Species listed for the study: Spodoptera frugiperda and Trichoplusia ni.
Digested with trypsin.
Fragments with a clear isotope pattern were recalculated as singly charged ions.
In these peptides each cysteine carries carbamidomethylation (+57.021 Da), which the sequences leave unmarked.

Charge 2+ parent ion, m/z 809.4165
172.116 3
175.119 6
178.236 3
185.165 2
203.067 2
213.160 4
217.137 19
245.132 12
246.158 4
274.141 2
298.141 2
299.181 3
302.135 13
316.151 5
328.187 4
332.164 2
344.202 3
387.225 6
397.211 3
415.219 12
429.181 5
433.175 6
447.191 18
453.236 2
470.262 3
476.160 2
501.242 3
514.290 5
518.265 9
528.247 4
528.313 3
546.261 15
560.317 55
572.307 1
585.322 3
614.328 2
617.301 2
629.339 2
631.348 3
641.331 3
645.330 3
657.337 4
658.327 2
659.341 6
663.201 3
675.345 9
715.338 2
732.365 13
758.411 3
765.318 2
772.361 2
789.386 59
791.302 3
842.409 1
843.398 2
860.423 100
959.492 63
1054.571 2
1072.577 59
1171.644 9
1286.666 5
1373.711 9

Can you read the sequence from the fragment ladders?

Neutral precursor mass: 1616.818 Da, from m/z 809.4165 at charge 2+.

y ions read from the C-terminal end; the starting point is water plus a proton (19.018):
y1 175.119: +156.101 = R
y2 246.158: +71.039 = A
y(n) 560.317: +314.159 = a gap that may be K + W (this step gives no order)
y(n) 675.345: +115.028 = tentatively D
y(n) 732.365: +57.020 = G
y(n) 789.386: +57.021 = G
y(n) 860.423: +71.037 = A
y(n) 959.492: +99.069 = V
y(n) 1072.577: +113.085 = L/I
y(n) 1171.644: +99.067 = V
y(n) 1286.666: +115.022 = D
y(n) 1373.711: +87.045 = S
Difference between MH+ and the last y ion: 244.11 = a gap that may be F + P, or L/I + M (this step gives no order)

From the N-terminus, the b series, with one proton (1.007) as its origin:
b2 245.132: +244.125 = a gap that may be F + P, or L/I + M (this step gives no order)
b3 332.164: +87.032 = S
b4 447.191: +115.027 = D
b5 546.261: +99.070 = V
b6 659.341: +113.080 = L/I
b7 758.411: +99.070 = V

Sequence with mass gaps: [244.125]SDVLVAGG[115.028][314.159]AR. I and L are not distinguished.

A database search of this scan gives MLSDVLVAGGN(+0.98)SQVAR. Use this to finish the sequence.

Gap 244.125 -> ML (244.125)
Gap 115.028 -> N(+0.98) (115.027)
Gap 314.159 -> SQV (314.159)
Its calculated mass is 1616.819 Da, and the precursor gives 1616.818.

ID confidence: high, 98%
Ion assignments: {"175.119": "y1", "185.165": "internal VL-CO", "203.067": "internal SD", "213.160": "internal VL", "217.137": "a2", "245.132": "b2", "246.158": "y2", "298.141": "internal LSD-H2O", "302.135": "internal SDV", "316.151": "internal LSD", "328.187": "internal DVL", "332.164": "b3", "415.219": "internal LSDV", "429.181": "b4-H2O", "447.191": "b4", "518.265": "a5", "528.247": "b5-H2O", "546.261": "b5", "560.317": "y5", "631.348": "a6", "641.331": "b6-H2O", "657.337": "y6-H2O", "659.341": "b6", "675.345": "y6", "715.338": "y7-NH3", "732.365": "y7", "758.411": "b7", "772.361": "y8-NH3", "789.386": "y8", "842.409": "y9-H2O", "843.398": "y9-NH3", "860.423": "y9", "959.492": "y10", "1054.571": "y11-H2O", "1072.577": "y11", "1171.644": "y12", "1286.666": "y13", "1373.711": "y14"}